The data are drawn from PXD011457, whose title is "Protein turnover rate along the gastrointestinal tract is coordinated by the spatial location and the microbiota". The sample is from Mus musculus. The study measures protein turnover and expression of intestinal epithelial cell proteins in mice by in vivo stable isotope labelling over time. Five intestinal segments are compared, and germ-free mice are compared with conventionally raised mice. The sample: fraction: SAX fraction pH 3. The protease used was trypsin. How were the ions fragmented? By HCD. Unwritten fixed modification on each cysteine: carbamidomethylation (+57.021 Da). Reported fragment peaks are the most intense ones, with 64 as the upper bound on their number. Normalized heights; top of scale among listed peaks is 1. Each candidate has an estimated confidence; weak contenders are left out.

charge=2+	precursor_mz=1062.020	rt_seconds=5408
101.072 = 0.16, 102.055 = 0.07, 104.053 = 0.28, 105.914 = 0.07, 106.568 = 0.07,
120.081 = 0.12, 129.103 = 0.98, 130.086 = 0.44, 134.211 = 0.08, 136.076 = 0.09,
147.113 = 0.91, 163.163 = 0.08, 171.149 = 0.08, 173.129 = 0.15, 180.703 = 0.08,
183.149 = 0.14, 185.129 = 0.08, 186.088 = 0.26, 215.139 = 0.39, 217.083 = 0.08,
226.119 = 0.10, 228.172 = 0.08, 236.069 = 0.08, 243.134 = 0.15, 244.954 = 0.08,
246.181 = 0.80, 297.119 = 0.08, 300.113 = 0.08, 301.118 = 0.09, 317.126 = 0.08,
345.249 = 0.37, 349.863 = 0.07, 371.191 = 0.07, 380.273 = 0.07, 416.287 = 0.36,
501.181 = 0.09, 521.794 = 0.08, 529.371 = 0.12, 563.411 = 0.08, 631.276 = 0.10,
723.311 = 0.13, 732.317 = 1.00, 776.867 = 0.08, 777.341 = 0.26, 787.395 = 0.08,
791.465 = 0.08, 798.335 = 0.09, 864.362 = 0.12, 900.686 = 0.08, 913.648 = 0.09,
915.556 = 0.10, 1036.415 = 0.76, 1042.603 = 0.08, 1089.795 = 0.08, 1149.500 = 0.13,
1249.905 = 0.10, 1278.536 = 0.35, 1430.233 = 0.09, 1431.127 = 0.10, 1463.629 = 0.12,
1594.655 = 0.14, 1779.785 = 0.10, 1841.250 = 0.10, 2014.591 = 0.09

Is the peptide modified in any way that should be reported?
No reportable modification.

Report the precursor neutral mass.
It comes to 2122.025 Da, via (m/z − 1.00728) × 2.

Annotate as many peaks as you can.
y_1 147.113
y_2 246.181
y_3 345.249
y_4 416.287
y_5 529.371
b_6 777.341
b_7 864.362
b_9 1036.415
b_10 1149.500
b_11 1278.536
b_13 1463.629
b_13(2+) 732.317
b_14 1594.655
y_1-H2O 129.103
y_1-NH3 130.086
y_2-H2O 228.172
b_13-H2O(2+) 723.311
a_2 173.129
int(LA) 185.129
int(QG) 186.088
int(LE-CO) 215.139
int(LE) 243.134
int(QGM) 317.126
int(LEQ) 371.191
Imm-Q 101.072
Imm-E 102.055
Imm-M 104.053

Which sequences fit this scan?
SICREMSGDLEQGMLAVVK
Conf.: secure

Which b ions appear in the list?
b6, b7, b9, b10, b11, b13 and b14.

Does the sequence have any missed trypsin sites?
1, after R4.

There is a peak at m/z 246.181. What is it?
Peak m/z 246.181 -> y_2: the last 2 residues (VK), charge 1+.